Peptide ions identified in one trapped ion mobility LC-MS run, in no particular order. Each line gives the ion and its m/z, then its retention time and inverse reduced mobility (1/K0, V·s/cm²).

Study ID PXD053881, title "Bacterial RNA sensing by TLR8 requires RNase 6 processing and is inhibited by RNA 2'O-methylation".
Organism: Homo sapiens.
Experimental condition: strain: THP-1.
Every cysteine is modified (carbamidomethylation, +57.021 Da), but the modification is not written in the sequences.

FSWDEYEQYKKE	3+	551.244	49.6	0.812
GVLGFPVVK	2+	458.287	62.2	0.815
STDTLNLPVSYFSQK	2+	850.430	73.5	1.070
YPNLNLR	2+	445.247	36.2	0.788
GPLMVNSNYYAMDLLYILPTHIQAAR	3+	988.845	91.2	1.145
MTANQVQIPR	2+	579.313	30.7	0.886
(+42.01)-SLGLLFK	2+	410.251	57.6	0.757
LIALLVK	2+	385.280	54.9	0.751
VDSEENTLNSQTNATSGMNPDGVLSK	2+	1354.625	54.2	1.310
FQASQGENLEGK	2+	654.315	16.4	0.927
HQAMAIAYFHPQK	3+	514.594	30.1	0.828
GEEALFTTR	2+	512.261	31.9	0.850
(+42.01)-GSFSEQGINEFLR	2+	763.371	73.7	0.993
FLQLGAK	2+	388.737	32.8	0.775
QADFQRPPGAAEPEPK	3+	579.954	20.6	0.890
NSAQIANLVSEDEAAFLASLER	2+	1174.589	92.5	1.274
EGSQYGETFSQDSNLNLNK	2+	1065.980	49.5	1.171
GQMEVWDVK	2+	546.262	44.0	0.868
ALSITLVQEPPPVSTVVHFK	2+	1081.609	79.0	1.269
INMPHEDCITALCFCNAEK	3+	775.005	65.7	0.942
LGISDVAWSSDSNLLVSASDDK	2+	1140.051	81.9	1.263
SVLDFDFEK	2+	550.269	69.2	0.863